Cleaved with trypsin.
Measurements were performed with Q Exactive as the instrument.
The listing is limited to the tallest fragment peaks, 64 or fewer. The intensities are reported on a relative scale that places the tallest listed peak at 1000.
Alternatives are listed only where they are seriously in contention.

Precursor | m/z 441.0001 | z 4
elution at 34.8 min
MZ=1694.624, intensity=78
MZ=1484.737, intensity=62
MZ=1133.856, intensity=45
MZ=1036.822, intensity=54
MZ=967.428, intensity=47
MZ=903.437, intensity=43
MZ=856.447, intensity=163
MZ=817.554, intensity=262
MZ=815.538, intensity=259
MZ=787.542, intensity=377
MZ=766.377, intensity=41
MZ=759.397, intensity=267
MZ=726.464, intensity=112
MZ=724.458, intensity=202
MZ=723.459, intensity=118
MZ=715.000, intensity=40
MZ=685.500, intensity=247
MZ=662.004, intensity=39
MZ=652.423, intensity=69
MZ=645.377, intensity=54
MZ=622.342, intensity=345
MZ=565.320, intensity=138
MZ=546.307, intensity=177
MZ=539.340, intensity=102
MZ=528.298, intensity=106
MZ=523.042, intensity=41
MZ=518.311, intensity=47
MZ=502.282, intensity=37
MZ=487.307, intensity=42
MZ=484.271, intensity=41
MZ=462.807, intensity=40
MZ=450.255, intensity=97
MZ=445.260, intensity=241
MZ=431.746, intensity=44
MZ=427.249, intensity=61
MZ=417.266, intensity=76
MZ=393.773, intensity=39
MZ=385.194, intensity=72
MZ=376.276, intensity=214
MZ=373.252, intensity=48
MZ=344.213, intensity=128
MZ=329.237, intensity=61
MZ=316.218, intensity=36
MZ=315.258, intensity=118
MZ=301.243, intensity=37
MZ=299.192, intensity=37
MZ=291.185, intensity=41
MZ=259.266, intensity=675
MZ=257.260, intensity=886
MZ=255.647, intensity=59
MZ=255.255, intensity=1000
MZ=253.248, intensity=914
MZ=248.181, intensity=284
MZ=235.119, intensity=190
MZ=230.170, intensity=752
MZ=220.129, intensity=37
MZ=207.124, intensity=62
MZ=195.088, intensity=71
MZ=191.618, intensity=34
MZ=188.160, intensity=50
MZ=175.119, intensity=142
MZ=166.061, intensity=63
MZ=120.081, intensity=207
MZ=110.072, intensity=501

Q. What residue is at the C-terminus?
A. The residue is arginine (R).

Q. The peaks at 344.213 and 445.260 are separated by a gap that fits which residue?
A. The gap amounts to 101.047; the matching residue is threonine (T) at residue mass 101.048.

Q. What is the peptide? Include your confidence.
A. (tmt)-NTTVFIPHGPGHVR 0.99

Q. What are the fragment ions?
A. 110.072 imm. H; 120.081 imm. F; 175.119 y1; 230.170 cleaved tag; 316.218 a1; 344.213 b1; 417.266 a2; 427.249 b2-H2O; 445.260 b2; 450.255 y4-H2O; 518.311 a3; 528.298 b3-H2O; 546.307 b3; 565.320 y5; 622.342 y6; 645.377 b4; 759.397 y7; 856.447 y8